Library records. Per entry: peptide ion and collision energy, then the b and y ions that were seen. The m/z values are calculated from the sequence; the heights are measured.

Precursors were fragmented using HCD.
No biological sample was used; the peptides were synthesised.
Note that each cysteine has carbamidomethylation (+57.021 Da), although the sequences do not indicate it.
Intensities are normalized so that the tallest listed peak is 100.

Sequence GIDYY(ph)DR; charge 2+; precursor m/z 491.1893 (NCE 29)
- 171.113;16 b2
- 175.119;8 y1
- 286.140;8 b3
- 290.146;4 y2
- 348.623;2 y4++
- 406.137;2 y5++
- 533.176;19 y3
- 696.239;33 y4
- 811.266;100 y5

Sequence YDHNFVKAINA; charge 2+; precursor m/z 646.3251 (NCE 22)
- 204.098;39 y2
- 317.182;7 y3
- 388.219;4 y4
- 416.156;21 b3
- 488.238;13 b8++
- 507.280;100 y9++
- 516.314;18 y5
- 530.199;14 b4
- 544.780;37 b9++
- 564.793;9 y10++
- 601.801;42 b10++
- 615.382;14 y6
- 677.268;14 b5
- 762.451;15 y7
- 776.336;23 b6
- 876.494;21 y8
- 904.431;8 b7
- 975.468;13 b8
- 1013.553;3 y9
- 1088.552;46 b9

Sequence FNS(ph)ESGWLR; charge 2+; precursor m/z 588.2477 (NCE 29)
- 175.119;27 y1
- 262.119;45 b2
- 288.203;23 y2
- 429.117;8 b3
- 474.282;12 y3
- 514.714;12 y8++
- 618.336;100 y5
- 747.378;34 y6
- 914.377;39 y7
- 1028.420;16 y8

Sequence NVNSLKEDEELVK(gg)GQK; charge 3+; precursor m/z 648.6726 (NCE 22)
- 147.113;5 y1
- 214.119;19 b2
- 328.162;3 b3
- 332.193;15 y3
- 337.203;3 y5++
- 393.745;3 y6++
- 415.194;3 b4
- 522.788;3 y8++
- 574.331;20 y4
- 579.767;11 b10++
- 636.309;11 b11++
- 673.399;19 y5
- 685.844;5 b12++
- 786.483;7 y6
- 806.912;7 b13++
- 808.928;11 y13++
- 865.950;100 y14++
- 899.453;6 b15++
- 900.442;5 b8
- 915.484;7 y15++
- 1029.485;5 b9
- 1158.527;12 b10
- 1271.611;4 b11
- 1370.680;3 b12

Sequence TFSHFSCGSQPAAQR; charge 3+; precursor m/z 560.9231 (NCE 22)
- 249.123;3 b2
- 271.656;36 y5++
- 374.215;4 y3
- 445.252;6 y4
- 462.687;5 b8++
- 506.203;11 b9++
- 542.305;100 y5
- 570.232;21 b10++
- 618.759;1 b11++
- 670.363;6 y6
- 707.315;3 b6
- 716.823;4 y13++
- 867.345;4 b7
- 924.367;8 b8
- 974.447;3 y9
- 1011.399;7 b9
- 1139.458;11 b10